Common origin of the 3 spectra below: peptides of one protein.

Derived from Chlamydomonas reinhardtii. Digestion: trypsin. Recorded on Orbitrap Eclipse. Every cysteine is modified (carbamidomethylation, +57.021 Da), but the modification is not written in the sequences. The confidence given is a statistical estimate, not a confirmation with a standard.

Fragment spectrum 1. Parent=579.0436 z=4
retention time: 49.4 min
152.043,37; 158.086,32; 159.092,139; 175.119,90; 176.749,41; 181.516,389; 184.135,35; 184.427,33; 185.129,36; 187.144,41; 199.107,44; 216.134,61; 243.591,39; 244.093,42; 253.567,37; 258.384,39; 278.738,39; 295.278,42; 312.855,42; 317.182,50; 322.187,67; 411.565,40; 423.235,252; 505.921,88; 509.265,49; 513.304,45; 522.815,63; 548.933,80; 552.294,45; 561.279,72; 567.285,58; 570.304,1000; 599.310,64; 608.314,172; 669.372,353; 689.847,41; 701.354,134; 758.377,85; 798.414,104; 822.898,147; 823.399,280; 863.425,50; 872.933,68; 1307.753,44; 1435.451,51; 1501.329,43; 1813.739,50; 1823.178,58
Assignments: 175.119 y1, 199.107 b2-NH3, 216.134 b2, 244.093 internal-NE, 317.182 b3, 322.187 y2, 423.235 y3, 505.921 b14+++, 509.265 b10++, 513.304 b5-H2O, 548.933 b15+++, 552.294 y4-H2O, 570.304 y4, 599.310 b12-H2O++, 608.314 b12++, 669.372 y5, 701.354 b13++, 758.377 b14++, 798.414 y6, 822.898 b15++, 823.399 b15++ 13C, 863.425 b16-H2O++
Best candidate: SKTITDGGKEPTWNEVFTFR
Conf.: 0.99

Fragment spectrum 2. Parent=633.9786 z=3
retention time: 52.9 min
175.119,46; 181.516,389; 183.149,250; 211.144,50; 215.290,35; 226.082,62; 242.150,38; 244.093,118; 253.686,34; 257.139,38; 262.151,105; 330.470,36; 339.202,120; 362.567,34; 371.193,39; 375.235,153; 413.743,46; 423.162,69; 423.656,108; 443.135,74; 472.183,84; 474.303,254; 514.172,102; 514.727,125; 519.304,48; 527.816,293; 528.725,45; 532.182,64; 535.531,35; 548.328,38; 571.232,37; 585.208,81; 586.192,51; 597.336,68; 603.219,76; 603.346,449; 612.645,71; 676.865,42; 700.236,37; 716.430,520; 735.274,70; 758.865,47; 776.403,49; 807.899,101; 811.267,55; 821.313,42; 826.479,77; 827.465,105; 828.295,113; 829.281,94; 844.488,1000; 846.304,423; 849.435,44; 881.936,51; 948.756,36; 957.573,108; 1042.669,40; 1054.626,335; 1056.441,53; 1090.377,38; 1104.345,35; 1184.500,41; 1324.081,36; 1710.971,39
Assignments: 175.119 y1, 183.149 internal-PI-CO, 211.144 internal-PI, 226.082 b2-H2O, 242.150 internal-IQ, 244.093 b2, 262.151 y2, 339.202 internal-QPI, 371.193 internal-QLE, 375.235 y3, 413.743 y7-H2O++, 443.135 b4-H2O, 474.303 y4, 514.172 b5-H2O, 519.304 y9-NH3++, 527.816 y9++, 532.182 b5, 585.208 b6-H2O, 586.192 b6-NH3, 603.219 b6, 603.346 y5, 700.236 b7-H2O, 716.430 y6, 826.479 y7-H2O, 827.465 y7-NH3, 828.295 b8-H2O, 829.281 b8-NH3, 844.488 y7, 846.304 b8, 957.573 y8, 1054.626 y9, 1056.441 b10, 1184.500 b11
Best candidate: ENGCAADQPIQLEVLSR
Conf.: 0.99

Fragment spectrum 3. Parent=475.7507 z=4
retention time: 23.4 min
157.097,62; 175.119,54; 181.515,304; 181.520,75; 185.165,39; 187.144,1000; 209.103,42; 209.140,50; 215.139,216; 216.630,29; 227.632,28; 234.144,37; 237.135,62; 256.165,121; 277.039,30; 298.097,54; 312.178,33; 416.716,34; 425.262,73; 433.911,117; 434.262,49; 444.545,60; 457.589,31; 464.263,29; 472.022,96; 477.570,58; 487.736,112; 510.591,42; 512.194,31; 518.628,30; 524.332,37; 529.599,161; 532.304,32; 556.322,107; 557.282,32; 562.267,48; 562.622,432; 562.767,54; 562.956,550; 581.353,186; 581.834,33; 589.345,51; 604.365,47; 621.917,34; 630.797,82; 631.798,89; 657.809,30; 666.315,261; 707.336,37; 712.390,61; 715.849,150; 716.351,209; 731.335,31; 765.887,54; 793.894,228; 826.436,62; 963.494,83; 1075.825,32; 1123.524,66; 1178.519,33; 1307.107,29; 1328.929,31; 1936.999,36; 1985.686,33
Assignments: 157.097 internal-VG, 175.119 y1, 187.144 a2, 209.103 internal-AH, 215.139 b2, 256.165 internal-VGV, 298.097 internal-HC, 312.178 y2, 425.262 y3, 444.545 y11+++, 477.570 y12+++, 510.591 y13+++, 524.332 y4, 529.599 y14+++, 562.267 y9++, 562.622 y15+++, 562.767 y9++ 13C, 562.956 y15+++ 13C, 581.353 y5, 630.797 y10++, 666.315 y11++, 707.336 y12-NH3++, 712.390 y6, 715.849 y12++, 716.351 y12++ 13C, 793.894 y14++, 826.436 y7, 963.494 y8, 1123.524 y9
Best candidate: TIVGVVAHCHNMGVIHR
Conf.: 0.99

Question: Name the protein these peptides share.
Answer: Uncharacterized protein (CHLRE_17g705000v5, A8IPQ9).

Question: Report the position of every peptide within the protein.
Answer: SKTITDGGKEPTWNEVFTFR (48-67), TIVGVVAHCHNMGVIHR (278-294), ENGCAADQPIQLEVLSR (431-447).

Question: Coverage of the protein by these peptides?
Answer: Covered residues: 54/613 (9%).